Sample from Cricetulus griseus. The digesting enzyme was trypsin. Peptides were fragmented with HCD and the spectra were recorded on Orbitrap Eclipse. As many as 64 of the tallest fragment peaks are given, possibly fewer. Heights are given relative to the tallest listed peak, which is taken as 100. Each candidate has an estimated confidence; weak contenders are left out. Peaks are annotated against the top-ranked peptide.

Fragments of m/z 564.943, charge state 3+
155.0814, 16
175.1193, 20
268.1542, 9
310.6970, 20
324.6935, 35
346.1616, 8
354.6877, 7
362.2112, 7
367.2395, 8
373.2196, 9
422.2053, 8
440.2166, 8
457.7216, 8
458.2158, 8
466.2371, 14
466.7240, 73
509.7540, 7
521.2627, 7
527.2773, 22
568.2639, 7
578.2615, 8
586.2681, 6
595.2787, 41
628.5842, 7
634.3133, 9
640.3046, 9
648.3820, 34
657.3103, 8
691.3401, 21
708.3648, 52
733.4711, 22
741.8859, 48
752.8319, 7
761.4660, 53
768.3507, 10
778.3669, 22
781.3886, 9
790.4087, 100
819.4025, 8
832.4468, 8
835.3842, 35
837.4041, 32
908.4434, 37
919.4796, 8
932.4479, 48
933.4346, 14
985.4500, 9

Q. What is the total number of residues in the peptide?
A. A total of 14 residues.

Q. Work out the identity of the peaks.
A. 708.3648 [y5], 595.2787 [y4], 908.4434 [y7], 837.4041 [y6], 691.3401 [y5-NH3], 175.1193 [y1], 466.2371 [y3], 768.3507 [b7-NH3], 985.4500 [b9], 819.4025 [y6-H2O], 440.2166 [b4-NH3], 657.3103 [b6], 578.2615 [y4-NH3], 509.7540 [y8-H2O 2+], 568.2639 [b5-H2O], 354.6877 [y5 2+], 586.2681 [b5]

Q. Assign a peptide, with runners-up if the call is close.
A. QAKEEAQAEIEQYR - 99%
Probably mixed in: LPSRPPLPGSGGSQSGAK, 3+, precursor 564.97. Ions: 634.3133 [y7], 648.3820 [b6], 761.4660 [b7], 778.3669 [y9], 835.3842 [y10]